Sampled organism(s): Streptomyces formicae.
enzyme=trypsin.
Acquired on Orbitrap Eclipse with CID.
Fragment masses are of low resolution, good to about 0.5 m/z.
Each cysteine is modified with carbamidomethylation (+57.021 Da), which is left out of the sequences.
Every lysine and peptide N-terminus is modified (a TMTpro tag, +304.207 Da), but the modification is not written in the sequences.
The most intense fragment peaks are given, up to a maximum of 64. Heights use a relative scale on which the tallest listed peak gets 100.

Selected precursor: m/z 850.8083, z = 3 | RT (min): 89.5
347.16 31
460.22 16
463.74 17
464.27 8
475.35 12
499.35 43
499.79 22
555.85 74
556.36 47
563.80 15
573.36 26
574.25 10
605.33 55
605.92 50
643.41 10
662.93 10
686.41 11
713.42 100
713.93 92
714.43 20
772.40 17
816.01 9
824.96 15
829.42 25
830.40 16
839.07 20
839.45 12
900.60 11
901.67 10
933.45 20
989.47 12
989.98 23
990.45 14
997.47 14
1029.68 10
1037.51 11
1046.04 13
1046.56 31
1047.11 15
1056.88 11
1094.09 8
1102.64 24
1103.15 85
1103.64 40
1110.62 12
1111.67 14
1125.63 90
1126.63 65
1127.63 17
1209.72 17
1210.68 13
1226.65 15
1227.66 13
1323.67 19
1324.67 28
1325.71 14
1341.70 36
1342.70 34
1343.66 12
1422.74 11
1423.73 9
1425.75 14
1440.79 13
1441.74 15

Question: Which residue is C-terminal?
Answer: R (arginine).

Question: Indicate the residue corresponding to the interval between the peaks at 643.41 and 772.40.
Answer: The difference is 128.99, which corresponds to glutamate (E), residue mass 129.04.

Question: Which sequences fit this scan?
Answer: VAPAEGPALVDTPGADVILIDGR (very high)

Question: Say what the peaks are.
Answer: 347.16 y3, 460.22 y4, 475.35 b2, 499.35 b8++, 555.85 b9++, 563.80 y11++, 573.36 y5, 574.25 y5 iso1, 643.41 b4, 686.41 y6, 713.42 b12++, 772.40 b5, 829.42 b6, 830.40 b6 iso1, 900.60 y8, 989.47 b18++, 990.45 y20++, 997.47 b8, 1029.68 y21-H2O++, 1046.56 b19++, 1102.64 b20++, 1110.62 b9, 1125.63 y11, 1126.63 y11 iso1, 1209.72 b10, 1210.68 b10 iso1, 1226.65 y12, 1227.66 y12 iso1, 1323.67 y13-H2O, 1324.67 b11 or y13-NH3, 1341.70 y13, 1342.70 y13 iso1, 1422.74 y14-H2O, 1423.73 y14-H2O iso1, 1425.75 b12, 1440.79 y14, 1441.74 y14 iso1

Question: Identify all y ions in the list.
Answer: y3, y4, y5, y6, y8, y11, y12, y13, y14 and y20.

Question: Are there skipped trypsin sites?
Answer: None.